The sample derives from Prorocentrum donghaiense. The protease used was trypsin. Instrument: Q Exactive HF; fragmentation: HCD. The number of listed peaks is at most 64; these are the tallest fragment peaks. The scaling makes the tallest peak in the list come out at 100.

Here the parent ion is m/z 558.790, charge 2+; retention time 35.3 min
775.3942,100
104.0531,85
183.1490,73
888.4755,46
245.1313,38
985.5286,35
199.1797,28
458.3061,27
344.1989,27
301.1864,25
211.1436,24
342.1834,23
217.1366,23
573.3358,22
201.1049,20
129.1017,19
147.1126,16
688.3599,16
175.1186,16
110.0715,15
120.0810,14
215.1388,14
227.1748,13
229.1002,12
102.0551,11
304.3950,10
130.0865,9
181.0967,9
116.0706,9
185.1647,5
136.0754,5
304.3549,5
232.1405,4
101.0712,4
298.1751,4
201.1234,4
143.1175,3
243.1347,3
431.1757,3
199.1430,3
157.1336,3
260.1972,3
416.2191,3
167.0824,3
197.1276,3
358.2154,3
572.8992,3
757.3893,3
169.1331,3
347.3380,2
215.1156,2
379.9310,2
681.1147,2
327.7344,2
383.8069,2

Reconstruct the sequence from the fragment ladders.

A neutral mass of 1115.565 Da follows from the precursor at m/z 558.790 with charge 2+.

Series: y; read from: C-terminus; start: water plus a proton (19.018):
y1 175.1186: +156.1008 = R
y2 232.1405: +57.0219 = G
y4 458.3061: +226.1656 = perhaps L/I + L/I
y5 573.3358: +115.0297 = D
y6 688.3599: +115.0241 = D
y7 775.3942: +87.0343 = S
y8 888.4755: +113.0813 = L/I
y9 985.5286: +97.0531 = P
Whole peptide (MH+) minus the last y ion: 131.04 = M

b ladder (N-terminus first), start = proton (1.007):
b2 229.1002: +228.0929 = a mass that would fit D + L/I, or E + V, or M + P, or N + N
b3 342.1834: +113.0832 = L/I

Partial sequence: MPLSDD[gap 226.1656]GR. L = Leu or Ile.

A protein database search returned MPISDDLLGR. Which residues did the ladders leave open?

226.1656 = LL (calculated 226.168)
Calculated mass 1115.564 Da; observed 1115.565 Da.

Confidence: 0.99
Fragment ions:
775.3942	y_7
104.0531	M immonium
183.1490	int. PI-CO
888.4755	y_8
985.5286	y_9
199.1797	int. LL-CO
458.3061	y_4
211.1436	int. PI
342.1834	b_3
573.3358	y_5
201.1049	a_2
688.3599	y_6
175.1186	y_1
227.1748	int. LL
229.1002	b_2
232.1405	y_2
298.1751	int. PIS
201.1234	int. IS
431.1757	int. ISDD
757.3893	y_7-H2O
215.1156	y_2-NH3